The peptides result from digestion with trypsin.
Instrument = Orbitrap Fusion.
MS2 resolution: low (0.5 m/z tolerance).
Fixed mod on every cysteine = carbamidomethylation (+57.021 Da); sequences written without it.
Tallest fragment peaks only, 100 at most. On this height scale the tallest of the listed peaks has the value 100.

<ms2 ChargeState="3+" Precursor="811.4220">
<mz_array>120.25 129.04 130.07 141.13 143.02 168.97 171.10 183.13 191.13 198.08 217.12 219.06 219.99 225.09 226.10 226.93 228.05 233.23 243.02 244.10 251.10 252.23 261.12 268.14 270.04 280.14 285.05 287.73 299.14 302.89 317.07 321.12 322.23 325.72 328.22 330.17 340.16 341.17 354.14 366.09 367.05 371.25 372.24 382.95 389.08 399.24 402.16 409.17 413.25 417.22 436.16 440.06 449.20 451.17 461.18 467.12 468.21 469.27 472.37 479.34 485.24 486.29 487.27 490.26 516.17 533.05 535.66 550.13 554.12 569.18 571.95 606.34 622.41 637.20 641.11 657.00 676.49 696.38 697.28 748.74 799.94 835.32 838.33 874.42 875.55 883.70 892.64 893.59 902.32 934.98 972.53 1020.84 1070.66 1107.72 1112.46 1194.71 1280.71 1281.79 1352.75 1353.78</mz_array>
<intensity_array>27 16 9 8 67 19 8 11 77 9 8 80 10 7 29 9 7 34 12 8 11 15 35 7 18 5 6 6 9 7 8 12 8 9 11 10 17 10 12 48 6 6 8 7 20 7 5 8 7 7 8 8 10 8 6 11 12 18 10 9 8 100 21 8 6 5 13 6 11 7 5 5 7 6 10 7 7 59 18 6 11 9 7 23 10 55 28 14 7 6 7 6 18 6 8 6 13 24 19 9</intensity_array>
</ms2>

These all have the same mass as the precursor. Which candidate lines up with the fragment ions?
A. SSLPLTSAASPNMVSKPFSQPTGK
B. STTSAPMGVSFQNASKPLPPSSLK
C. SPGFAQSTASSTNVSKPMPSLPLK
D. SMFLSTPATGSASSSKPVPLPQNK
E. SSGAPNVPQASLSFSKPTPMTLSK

D fits best. Counting the matched b and y ions gives 6 for A, 4 for B, 1 for C, 20 for D and 6 for E.

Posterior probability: 99%
Fragment ions:
y(1)-H2O	129.04
a(2)	191.13
b(2)	219.06
y(2)	261.12
b(3)	366.09
b(3) isotope	367.05
y(3)-H2O	371.25
y(3)	389.08
a(4)	451.17
b(4)-H2O	461.18
y(4)-H2O	468.21
y(4)-NH3	469.27
b(4)	479.34
y(4)	486.29
y(4) isotope	487.27
y(6)	696.38
y(6) isotope	697.28
b(8) or y(17)(2+)	835.32
y(18)-H2O(2+) or y(8)-H2O	874.42
y(18)(2+)	883.70
y(8)	892.64
y(8) isotope	893.59
y(11)	1194.71
y(12)	1281.79
y(13)	1352.75
y(13) isotope	1353.78